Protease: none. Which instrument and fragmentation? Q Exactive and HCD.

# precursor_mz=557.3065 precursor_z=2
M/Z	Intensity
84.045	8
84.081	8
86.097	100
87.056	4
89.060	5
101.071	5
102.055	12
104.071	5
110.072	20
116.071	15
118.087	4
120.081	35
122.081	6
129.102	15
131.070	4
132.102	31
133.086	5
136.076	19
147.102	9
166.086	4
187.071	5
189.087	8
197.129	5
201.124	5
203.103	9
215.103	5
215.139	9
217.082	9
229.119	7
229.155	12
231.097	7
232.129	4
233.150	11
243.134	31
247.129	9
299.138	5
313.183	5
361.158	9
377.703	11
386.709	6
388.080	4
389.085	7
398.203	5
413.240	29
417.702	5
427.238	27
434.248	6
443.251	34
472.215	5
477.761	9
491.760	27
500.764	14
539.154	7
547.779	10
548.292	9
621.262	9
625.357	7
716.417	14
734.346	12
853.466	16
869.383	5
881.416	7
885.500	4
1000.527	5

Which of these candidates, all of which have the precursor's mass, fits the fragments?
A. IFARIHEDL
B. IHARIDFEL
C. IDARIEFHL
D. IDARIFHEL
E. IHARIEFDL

D = IDARIFHEL.

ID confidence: 95%
Peak annotations: imm L/I 86.097 | imm F 120.081 | y7++ 443.251 | y2-H2O 243.134 | y1 132.102 | b7++ 427.238 | b8++ 491.760 | imm H 110.072 | b7 853.466 | b6 716.417 | y8++ 500.764 | imm E 102.055 | imm E-H2O 84.045 | b2 229.119 | y7-H2O++ 434.248 | y3 398.203 | a2 201.124 | y8 1000.527 | int DA 187.071 | y7 885.500